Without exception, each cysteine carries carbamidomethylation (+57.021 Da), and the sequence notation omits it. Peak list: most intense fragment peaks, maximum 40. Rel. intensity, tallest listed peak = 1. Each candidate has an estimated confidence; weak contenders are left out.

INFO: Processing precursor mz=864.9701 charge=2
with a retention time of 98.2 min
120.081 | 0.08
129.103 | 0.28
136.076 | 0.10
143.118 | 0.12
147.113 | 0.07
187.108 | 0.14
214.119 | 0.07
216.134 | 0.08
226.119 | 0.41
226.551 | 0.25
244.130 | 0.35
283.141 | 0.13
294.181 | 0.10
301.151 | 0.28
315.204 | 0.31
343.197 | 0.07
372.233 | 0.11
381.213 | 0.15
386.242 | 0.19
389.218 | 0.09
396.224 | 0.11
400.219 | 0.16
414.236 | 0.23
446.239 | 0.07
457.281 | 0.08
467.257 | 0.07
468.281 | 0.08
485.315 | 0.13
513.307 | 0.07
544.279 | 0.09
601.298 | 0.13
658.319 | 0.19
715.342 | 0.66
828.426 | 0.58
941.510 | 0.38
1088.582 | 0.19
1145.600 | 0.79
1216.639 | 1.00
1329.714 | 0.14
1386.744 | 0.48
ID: VSGVGIAGFILGGGYSFK
Assignment confidence: 0.99
Modifications: none | Molecular formula: C82H125N19O22 | Calculated monoisotopic mass: 1727.9247 Da | Mass error: +0.6 ppm | Intensity explained: 83% | Bonds covered: 16 of 17 | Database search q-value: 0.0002 | From protein: FAD-binding PCMH-type domain-containing protein (FOMPIDRAFT_83615, S8E0Q3) | Observed mass: 1727.926 Da | Order taken from the database: V1-S2
Peaks accounted for: imm(F) 120.08, y1-H2O 129.10, imm(Y) 136.08, y1 147.11, b2 187.11, internal-GVG 214.12, a3 216.13, b3-H2O 226.12, b3 244.13, y2 294.18, internal-SGVG 301.15, a4 315.20, b4 343.20, y3 381.21, internal-IAGF 389.22, b5 400.22, b6 513.31, y4 544.28, y5 601.30, y6 658.32, y7 715.34, y8 828.43, y9 941.51, y10 1088.58, y11 1145.60, y12 1216.64, y13 1329.71, y14 1386.74

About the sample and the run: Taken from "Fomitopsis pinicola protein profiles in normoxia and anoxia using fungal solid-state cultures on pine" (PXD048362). Source species: Fomitopsis pinicola. For digestion, trypsin was used. Data were collected on Orbitrap Exploris 480.